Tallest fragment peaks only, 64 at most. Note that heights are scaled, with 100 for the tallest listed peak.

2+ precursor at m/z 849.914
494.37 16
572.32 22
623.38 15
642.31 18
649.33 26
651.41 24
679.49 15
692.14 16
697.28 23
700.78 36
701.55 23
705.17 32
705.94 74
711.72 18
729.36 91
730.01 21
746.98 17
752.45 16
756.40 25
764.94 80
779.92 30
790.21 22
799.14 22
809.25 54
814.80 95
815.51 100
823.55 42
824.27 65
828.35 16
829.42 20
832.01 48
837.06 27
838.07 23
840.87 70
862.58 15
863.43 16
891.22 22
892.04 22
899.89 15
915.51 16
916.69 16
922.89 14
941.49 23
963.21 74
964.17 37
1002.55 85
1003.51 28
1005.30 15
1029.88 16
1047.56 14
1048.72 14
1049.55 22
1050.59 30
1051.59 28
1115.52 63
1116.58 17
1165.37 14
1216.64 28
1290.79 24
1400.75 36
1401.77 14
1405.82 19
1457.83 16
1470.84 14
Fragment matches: 494.37 = y4+ | 623.38 = y5+ | 679.49 = b8-H2O+ | 697.28 = b8+ | 700.78 = y12++ | 729.36 = y13++ | 752.45 = y6+ | 764.94 = y14++ | 840.87 = prec-H2O++ | 915.51 = y7+ | 1002.55 = y8+ | 1003.51 = y8+ iso1 | 1115.52 = y9+ | 1116.58 = y9+ iso1 | 1216.64 = y10+ | 1400.75 = y12+ | 1401.77 = y12+ iso1 | 1405.82 = b14+ | 1457.83 = y13+
Plausible peptides:
1. GLAGPSTLSYEEAEFK, almost certain, 99%
Calculated monoisotopic mass: 1697.8148 Da
Intensity explained: 34%
Residues whose order the peaks leave open: G1-L2, P5-S6, A13-E14, F15-K16

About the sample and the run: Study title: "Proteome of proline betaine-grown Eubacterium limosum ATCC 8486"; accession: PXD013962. Species sampled: Eubacterium limosum. Anaerobic cultures harvested at OD600 0.45; cryogrinding, RIPA and urea/thiourea lysis, TCA precipitation, trypsin digestion; 2D LC (high-pH C18, 8 fractions, then low-pH C18) on Orbitrap Fusion with CID/ETD ion-trap MS2. Experimental condition: strain: ATCC 8486; material: cells; medium: defined medium with 50 mM proline betaine; treatment: growth substrate proline betaine. Proteolysis was carried out with trypsin. Mass spectrometer: Orbitrap Fusion. Fragment m/z values are accurate only to about 0.5.